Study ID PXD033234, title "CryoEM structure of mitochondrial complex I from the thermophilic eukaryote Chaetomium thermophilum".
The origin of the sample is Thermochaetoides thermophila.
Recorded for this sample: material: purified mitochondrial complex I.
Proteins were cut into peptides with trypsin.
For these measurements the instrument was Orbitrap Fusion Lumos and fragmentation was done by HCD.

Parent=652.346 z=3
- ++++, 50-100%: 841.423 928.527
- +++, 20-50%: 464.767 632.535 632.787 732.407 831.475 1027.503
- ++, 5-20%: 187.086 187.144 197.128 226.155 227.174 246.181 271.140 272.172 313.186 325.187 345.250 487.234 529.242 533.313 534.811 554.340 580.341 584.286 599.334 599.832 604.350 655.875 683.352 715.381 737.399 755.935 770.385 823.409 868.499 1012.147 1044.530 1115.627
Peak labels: 246.181 is y2, 345.250 is y3, 533.313 is y5, 604.350 is y6, 732.407 is y7, 831.475 is y8, 928.527 is y9, 464.767 is y9(2+), 313.186 is b3, 580.341 is b6, 770.385 is b8, 841.423 is b9, 1027.503 is b10, 715.381 is y7-NH3, 325.187 is b7-H2O(2+), 823.409 is b9-H2O, 197.128 is internal PV, 226.155 is internal PK, 529.242 is internal PVASCA, 584.286 is internal PVQAGM
Proposed sequence: SPKPVASCAWPVQAGMVVK, 98%
Modifications: none
Explained intensity: 68%
Observed mass: 1954.016 Da